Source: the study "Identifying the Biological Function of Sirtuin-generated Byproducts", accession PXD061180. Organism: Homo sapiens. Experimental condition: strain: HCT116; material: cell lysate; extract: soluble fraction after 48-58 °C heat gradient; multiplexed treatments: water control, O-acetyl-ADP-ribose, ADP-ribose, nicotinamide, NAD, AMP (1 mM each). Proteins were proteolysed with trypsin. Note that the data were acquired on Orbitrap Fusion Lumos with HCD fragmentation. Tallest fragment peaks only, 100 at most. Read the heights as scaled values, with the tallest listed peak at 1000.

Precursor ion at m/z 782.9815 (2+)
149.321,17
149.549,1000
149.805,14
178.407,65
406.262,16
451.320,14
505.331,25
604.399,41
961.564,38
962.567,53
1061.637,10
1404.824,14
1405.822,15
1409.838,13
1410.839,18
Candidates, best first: {"(tmtpro)-TVVPGGDLAK(tmtpro)": 0.85}
PTMs: a TMTpro tag on the N-terminus and a TMTpro tag on K10
Precursor mass error: +0.2 ppm
Bonds covered: 4 of 9
Observed mass: 1563.948 Da
Stretches of unproven order: P4-A9
Assigned peaks:
m/z 604.399: b3
m/z 961.564: y7
m/z 505.331: b2
m/z 406.262: b1
m/z 451.320: y1